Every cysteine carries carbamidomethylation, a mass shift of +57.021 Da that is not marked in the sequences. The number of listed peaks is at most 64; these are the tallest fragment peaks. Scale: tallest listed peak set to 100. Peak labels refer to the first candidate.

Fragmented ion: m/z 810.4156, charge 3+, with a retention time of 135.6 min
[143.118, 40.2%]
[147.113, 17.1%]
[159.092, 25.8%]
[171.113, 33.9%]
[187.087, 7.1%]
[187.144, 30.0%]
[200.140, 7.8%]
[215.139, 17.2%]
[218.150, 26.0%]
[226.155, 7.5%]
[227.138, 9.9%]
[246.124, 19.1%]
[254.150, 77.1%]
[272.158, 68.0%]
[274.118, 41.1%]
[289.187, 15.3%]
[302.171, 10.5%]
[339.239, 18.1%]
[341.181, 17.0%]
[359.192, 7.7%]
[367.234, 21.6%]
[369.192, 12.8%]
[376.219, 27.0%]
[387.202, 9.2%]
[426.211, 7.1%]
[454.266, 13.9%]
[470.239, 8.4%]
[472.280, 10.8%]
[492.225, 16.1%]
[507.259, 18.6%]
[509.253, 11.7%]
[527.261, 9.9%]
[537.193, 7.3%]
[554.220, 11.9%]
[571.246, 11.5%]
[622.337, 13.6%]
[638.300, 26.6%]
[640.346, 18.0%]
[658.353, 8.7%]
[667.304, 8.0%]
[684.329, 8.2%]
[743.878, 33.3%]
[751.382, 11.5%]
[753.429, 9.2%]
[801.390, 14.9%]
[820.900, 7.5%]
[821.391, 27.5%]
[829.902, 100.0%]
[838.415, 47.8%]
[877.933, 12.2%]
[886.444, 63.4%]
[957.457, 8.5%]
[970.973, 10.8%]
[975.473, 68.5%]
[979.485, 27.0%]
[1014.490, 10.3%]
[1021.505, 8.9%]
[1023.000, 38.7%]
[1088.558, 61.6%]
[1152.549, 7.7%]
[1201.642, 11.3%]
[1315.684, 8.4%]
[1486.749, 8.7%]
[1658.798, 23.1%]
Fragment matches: y1 +K (147.113), y2 +A (218.150), y3 +A (289.187), y4 +S (376.219), y5 +M (507.259), y6 +M (638.300), y7 +I (751.382), y8 +S (838.415), y9 +H (975.473), y10 +L (1088.558), y11 +I (1201.642), y12 +N (1315.684), y14 +GN (1486.749), y14++ (743.878), y15++ +D (801.390), y16 +G (1658.798), y16++ (829.902), y17++ +I (886.444), y18++ +W (979.485), y19++ +S (1023.000), b2 +GL (171.113), b3 +T (272.158), b5 +LS (472.280), b6 +W (658.353), y2-H2O (200.140), y4-NH3 (359.192), y8-NH3 (821.391), y9-H2O (957.457), y16-H2O++ (820.900), y17-NH3++ (877.933), y18-NH3++ (970.973), y19-NH3++ (1014.490), b3-H2O (254.150), b4-H2O (367.234), b5-H2O (454.266), b6-H2O (640.346), b7-H2O (753.429), a2 (143.118), internal-LT-CO (187.144), internal-LT (215.139), internal-SW-CO (246.124), internal-SW (274.118), internal-TLS (302.171), internal-LSW-H2O (369.192), internal-LSW (387.202), immonium W (159.092)
Possible peptides:
1. GLTLSWIGDGNNILHSIMMSAAK - 99%
PTMs: none
Theoretical neutral mass: 2428.2243 Da
Bond coverage: 20 of 22
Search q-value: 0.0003
Protein match: Ornithine transcarbamylase, mitochondrial (Otc, P00481)

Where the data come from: The biological source of the sample is Rattus norvegicus. Sample conditions: strain: Sprague-Dawley; material: liver; treatment: disulfiram; dose: 100 mg/kg body weight; medium: standard diet; time: 12 weeks. The sample was digested using trypsin. Instrument: Q Exactive; fragmentation: HCD.